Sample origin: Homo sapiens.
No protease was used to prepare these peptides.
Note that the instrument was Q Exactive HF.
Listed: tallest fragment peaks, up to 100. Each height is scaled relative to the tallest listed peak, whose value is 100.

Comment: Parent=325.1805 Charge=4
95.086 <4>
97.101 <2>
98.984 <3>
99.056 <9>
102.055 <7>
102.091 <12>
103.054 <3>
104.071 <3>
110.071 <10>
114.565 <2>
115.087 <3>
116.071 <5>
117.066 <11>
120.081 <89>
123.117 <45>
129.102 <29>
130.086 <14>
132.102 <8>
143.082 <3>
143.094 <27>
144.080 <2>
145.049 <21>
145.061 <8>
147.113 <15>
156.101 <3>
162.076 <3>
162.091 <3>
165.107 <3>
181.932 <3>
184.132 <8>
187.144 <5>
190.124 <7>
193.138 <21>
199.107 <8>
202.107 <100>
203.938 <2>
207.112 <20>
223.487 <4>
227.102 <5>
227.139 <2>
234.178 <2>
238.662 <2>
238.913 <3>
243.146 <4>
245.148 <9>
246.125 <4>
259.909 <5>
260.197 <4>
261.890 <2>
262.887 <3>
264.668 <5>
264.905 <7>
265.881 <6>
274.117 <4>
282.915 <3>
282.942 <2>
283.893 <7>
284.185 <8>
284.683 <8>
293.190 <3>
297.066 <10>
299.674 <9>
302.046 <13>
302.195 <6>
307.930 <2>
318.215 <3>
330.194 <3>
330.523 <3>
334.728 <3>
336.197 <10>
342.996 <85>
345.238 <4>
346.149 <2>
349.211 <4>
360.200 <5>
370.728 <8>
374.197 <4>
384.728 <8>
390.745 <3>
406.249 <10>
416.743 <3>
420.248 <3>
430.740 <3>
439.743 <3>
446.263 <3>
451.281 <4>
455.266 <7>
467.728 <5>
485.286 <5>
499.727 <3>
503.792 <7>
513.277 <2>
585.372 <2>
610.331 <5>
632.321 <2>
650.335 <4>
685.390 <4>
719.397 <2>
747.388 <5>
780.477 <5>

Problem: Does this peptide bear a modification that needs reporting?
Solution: No modification to report.

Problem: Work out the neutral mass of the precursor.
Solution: From (m/z − 1.00728) × 4 we get 1296.693 Da.

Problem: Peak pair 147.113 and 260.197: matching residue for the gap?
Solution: The interval measures 113.084 and matches leucine or isoleucine (L/I), residue mass 113.084.

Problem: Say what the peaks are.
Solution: 147.113 y1, 260.197 y2, 780.477 y6, 390.745 y6++, 455.266 y7++, 503.792 y8++, 336.197 y8+++, 145.061 b2, 129.102 y1-H2O, 130.086 y1-NH3, 446.263 y7-H2O++, 274.117 b3-H2O, 117.066 a2, 513.277 int(ENLR), 610.331 int(PENLR), 747.388 int(PENLRH), 102.055 immonium E, 110.071 immonium H, 120.081 immonium F

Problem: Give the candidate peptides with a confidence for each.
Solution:
1. GSFPENLRHLK	firm, 99%

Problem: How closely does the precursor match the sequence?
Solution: Computed m/z 325.1807, giving -0.7 ppm error.

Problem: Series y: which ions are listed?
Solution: y1, y2, y6, y7 and y8.

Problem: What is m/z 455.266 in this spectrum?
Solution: Peak m/z 455.266 -> y7++: the last 7 residues (ENLRHLK), charge 2+.

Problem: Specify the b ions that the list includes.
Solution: b2.